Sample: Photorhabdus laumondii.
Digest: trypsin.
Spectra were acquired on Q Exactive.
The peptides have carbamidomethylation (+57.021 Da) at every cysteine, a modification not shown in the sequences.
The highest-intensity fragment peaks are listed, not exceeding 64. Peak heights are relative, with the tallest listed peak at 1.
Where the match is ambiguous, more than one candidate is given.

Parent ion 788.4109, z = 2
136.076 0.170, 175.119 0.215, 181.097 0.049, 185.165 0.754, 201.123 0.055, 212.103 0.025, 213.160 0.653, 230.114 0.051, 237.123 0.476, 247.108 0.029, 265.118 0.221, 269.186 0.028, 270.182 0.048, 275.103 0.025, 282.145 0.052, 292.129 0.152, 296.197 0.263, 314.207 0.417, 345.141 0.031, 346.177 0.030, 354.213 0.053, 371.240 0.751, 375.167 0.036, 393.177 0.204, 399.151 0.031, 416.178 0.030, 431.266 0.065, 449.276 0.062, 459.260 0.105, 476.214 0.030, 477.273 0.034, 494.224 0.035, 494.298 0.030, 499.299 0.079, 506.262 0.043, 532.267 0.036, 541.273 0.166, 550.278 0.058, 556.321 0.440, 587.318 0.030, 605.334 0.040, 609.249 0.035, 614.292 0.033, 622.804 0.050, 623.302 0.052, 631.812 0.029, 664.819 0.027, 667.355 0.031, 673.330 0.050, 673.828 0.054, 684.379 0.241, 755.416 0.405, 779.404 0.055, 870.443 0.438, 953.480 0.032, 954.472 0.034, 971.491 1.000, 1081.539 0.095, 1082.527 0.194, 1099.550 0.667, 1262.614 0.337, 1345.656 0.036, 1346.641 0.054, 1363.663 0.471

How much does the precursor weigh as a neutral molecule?
The value is 1574.807 Da, the product of (m/z − 1.00728) and 2.

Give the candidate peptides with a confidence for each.
#1 LVTYQTDAQGQPVR (firm)

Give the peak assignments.
* 136.076 = imm Y
* 175.119 = y1+
* 185.165 = a2+
* 201.123 = internal VT
* 212.103 = internal QT-H2O
* 213.160 = b2+
* 230.114 = internal QT
* 237.123 = internal TY-CO
* 247.108 = internal TY-H2O
* 265.118 = internal TY
* 292.129 = internal YQ
* 296.197 = b3-H2O+
* 314.207 = b3+
* 345.141 = internal QTD
* 354.213 = y3-NH3+
* 371.240 = y3+
* 375.167 = internal TYQ-H2O
* 393.177 = internal TYQ
* 416.178 = internal QTDA
* 449.276 = a4+
* 459.260 = b4-H2O+
* 477.273 = b4+
* 494.224 = internal TYQT
* 499.299 = y4+
* 541.273 = y10-H2O++
* 550.278 = y10++
* 556.321 = y5+
* 587.318 = b5-H2O+
* 605.334 = b5+
* 622.804 = y11-H2O++
* 623.302 = y11-NH3++
* 631.812 = y11++
* 667.355 = y6-NH3+
* 673.330 = y12-H2O++
* 673.828 = y12-H2O++ isotope
* 684.379 = y6+
* 755.416 = y7+
* 779.404 = precursor-H2O++
* 870.443 = y8+
* 953.480 = y9-H2O+
* 954.472 = y9-NH3+
* 971.491 = y9+
* 1081.539 = y10-H2O+
* 1082.527 = y10-NH3+
* 1099.550 = y10+
* 1262.614 = y11+
* 1345.656 = y12-H2O+
* 1346.641 = y12-NH3+
* 1363.663 = y12+

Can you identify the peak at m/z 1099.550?
For m/z 1099.550, the assignment is y10+: the last 10 residues (QTDAQGQPVR), charge 1+.